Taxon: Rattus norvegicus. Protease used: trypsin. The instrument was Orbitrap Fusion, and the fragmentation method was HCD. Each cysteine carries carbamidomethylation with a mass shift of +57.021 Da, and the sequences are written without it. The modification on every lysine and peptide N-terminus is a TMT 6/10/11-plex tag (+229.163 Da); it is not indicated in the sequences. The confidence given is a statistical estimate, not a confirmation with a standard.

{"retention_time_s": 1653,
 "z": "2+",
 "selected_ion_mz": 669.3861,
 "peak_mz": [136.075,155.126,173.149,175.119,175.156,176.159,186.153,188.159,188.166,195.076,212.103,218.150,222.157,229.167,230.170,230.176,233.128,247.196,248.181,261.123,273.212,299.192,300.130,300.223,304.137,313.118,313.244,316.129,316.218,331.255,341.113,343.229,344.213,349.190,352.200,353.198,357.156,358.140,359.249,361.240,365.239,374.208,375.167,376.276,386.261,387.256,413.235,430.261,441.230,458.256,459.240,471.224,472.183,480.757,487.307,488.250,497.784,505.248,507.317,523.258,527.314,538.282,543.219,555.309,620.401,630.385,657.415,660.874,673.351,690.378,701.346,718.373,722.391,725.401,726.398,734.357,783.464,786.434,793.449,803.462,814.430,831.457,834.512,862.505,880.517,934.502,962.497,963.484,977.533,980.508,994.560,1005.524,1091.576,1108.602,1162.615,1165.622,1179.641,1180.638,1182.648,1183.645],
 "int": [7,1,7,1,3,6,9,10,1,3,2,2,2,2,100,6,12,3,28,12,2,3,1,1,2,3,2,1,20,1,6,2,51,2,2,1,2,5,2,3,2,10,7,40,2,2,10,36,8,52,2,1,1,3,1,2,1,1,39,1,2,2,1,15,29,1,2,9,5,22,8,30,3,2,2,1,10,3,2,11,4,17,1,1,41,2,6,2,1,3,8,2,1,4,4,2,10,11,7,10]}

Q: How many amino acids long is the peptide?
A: Peptide length = 7 residues.

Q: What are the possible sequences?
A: NNPYLMK
Confidence: confident, 99%

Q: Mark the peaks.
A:
m/z 136.08: imm. Y
m/z 212.10: int NP
m/z 230.17: intact tag
m/z 233.13: int PY-28
m/z 261.12: int PY
m/z 316.22: a1
m/z 344.21: b1
m/z 359.25: y1-17
m/z 374.21: int PYL
m/z 375.17: int NPY
m/z 376.28: y1
m/z 430.26: a2
m/z 441.23: b2-17
m/z 458.26: b2
m/z 488.25: int NPYL
m/z 497.78: y6(2+)
m/z 505.25: int PYLM
m/z 507.32: y2
m/z 527.31: a3
m/z 538.28: b3-17
m/z 555.31: b3
m/z 620.40: y3
m/z 660.87: precursor-17(2+)
m/z 690.38: a4
m/z 701.35: b4-17
m/z 718.37: b4
m/z 783.46: y4
m/z 803.46: a5
m/z 814.43: b5-17
m/z 831.46: b5
m/z 880.52: y5
m/z 934.50: a6
m/z 962.50: b6
m/z 977.53: y6-17
m/z 994.56: y6

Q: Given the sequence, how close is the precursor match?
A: The theoretical m/z is 669.3862, which gives an error of -0.2 ppm.

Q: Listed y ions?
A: y1, y2, y3, y4, y5 and y6.

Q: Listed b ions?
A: b1, b2, b3, b4, b5 and b6.